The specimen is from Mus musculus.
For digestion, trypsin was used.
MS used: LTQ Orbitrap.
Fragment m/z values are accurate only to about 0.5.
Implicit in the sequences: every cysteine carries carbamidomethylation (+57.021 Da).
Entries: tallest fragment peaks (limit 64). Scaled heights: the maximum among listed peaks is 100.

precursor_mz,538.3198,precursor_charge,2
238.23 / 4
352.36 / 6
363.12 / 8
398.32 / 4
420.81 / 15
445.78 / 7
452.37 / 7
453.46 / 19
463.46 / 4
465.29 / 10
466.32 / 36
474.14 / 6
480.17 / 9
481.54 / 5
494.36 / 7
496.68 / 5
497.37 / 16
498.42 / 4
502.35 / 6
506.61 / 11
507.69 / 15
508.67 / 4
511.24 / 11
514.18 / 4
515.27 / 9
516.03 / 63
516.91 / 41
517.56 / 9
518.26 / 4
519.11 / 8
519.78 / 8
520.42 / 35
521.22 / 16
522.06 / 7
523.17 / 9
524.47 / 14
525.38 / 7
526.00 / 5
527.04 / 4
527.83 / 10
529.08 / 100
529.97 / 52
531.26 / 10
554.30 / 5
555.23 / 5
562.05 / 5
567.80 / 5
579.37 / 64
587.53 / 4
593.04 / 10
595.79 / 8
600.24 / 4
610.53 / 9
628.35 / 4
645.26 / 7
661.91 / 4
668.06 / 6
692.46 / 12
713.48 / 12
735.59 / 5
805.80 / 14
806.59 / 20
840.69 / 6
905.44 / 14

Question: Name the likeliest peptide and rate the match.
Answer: {"VAVNILNNGR[+6.0201]": 0.99}

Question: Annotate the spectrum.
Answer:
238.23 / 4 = y2+
352.36 / 6 = y3+
363.12 / 8 = n/a
398.32 / 4 = n/a
420.81 / 15 = n/a
445.78 / 7 = n/a
452.37 / 7 = n/a
453.46 / 19 = y8++
463.46 / 4 = n/a
465.29 / 10 = n/a
466.32 / 36 = y4+
474.14 / 6 = n/a
480.17 / 9 = n/a
481.54 / 5 = n/a
494.36 / 7 = n/a
496.68 / 5 = n/a
497.37 / 16 = b5+
498.42 / 4 = b5+ isotope
502.35 / 6 = n/a
506.61 / 11 = n/a
507.69 / 15 = n/a
508.67 / 4 = n/a
511.24 / 11 = n/a
514.18 / 4 = n/a
515.27 / 9 = n/a
516.03 / 63 = n/a
516.91 / 41 = n/a
517.56 / 9 = n/a
518.26 / 4 = n/a
519.11 / 8 = n/a
519.78 / 8 = n/a
520.42 / 35 = n/a
521.22 / 16 = n/a
522.06 / 7 = n/a
523.17 / 9 = n/a
524.47 / 14 = n/a
525.38 / 7 = n/a
526.00 / 5 = n/a
527.04 / 4 = n/a
527.83 / 10 = n/a
529.08 / 100 = prec-H2O++
529.97 / 52 = n/a
531.26 / 10 = n/a
554.30 / 5 = n/a
555.23 / 5 = n/a
562.05 / 5 = n/a
567.80 / 5 = n/a
579.37 / 64 = y5+
587.53 / 4 = n/a
593.04 / 10 = n/a
595.79 / 8 = n/a
600.24 / 4 = n/a
610.53 / 9 = b6+
628.35 / 4 = n/a
645.26 / 7 = n/a
661.91 / 4 = n/a
668.06 / 6 = n/a
692.46 / 12 = y6+
713.48 / 12 = n/a
735.59 / 5 = n/a
805.80 / 14 = n/a
806.59 / 20 = y7+
840.69 / 6 = n/a
905.44 / 14 = y8+

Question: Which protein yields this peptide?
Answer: Very long-chain specific acyl-CoA dehydrogenase, mitochondrial (Acadvl, P50544), residues 333 to 342.

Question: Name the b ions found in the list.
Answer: b5 and b6.

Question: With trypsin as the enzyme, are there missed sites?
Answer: None were missed.